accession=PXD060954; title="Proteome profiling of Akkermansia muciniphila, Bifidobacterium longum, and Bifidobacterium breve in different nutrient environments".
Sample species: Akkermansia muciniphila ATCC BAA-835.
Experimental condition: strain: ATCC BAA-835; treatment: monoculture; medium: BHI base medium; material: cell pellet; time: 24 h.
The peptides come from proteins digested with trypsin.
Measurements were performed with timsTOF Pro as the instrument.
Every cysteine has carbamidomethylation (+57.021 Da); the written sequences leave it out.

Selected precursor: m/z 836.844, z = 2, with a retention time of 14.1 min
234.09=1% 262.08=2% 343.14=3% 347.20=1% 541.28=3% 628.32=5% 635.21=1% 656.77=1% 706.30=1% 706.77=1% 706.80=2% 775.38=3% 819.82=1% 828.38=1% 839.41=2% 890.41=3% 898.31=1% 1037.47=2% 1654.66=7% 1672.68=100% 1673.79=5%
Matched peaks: 347.20: y3+, 541.28: y5+, 628.32: y6+, 775.38: y7+, 890.41: y8+, 1037.47: y9+, 656.77: y11++, 706.30: y12++, 262.08: b2+, 898.31: b7+, 343.14: b3-H2O+, 234.09: a2+, 1672.68: precursor+, 706.80: y12++ 13C
Best hit: CTVDCFDFSGHATR
Confidence: 0.99
Other contenders: none
Molecular formula: C69H101N21O24S2 | Theoretical neutral mass: 1671.6770 Da | Cleavages seen: 8 of 13 | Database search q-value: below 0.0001 | Protein: Beta-lactamase domain protein (Amuc_1883, B2UN86) | Protein's organism: Akkermansia muciniphila | Precursor neutral mass: 1671.673 Da | Residues whose order the peaks leave open: C1-T2, D4-C5, G10-H11, A12-R14